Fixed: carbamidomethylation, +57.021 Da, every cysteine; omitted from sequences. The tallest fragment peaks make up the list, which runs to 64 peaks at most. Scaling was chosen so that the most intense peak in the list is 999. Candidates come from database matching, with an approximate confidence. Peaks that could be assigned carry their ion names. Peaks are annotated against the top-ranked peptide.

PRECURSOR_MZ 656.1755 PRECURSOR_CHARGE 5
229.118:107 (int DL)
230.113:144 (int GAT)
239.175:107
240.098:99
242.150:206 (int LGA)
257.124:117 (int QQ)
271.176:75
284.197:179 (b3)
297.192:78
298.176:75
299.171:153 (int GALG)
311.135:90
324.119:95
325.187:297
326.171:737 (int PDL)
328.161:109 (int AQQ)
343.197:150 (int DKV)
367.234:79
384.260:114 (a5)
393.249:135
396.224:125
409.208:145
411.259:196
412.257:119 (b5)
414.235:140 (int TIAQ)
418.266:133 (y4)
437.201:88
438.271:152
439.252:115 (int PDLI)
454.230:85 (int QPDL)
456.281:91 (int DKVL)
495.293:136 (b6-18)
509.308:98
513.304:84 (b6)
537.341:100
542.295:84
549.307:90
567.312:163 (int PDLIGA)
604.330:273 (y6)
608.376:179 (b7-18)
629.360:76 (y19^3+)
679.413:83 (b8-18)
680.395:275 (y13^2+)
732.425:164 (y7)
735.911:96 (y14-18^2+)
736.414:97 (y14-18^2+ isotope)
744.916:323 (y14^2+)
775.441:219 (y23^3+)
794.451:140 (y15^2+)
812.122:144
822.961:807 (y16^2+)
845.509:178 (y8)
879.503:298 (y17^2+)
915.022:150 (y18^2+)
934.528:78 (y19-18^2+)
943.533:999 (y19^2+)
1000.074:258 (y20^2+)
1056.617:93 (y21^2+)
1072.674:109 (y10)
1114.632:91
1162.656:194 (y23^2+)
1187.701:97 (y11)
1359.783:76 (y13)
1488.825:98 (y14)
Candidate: GILGATIAQQPDLIGALGVETADKVLKGETVAK
How sure: confident, 99%
Modifications: none
Chemical formula: C145H250N38O47
Monoisotopic mass: 3275.8341 Da
Error: +2.2 ppm
Matched intensity: 78%
Backbone bonds with an ion: 19 of 32
Measured neutral mass: 3275.841 Da
Residues whose order the peaks leave open: G1-L3, G4-A5, I7-Q10, P11-D12, T21-A22, K24-V25, G28-E29, T30-K33

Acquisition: Sample source (organism): Aliivibrio salmonicida LFI1238. Experimental condition: strain: LFI1238; medium: minimal medium with 1% beta-chitin as sole carbon source; time: mid-exponential phase. Protease: trypsin. Fragmentation by HCD; spectra measured on Q Exactive.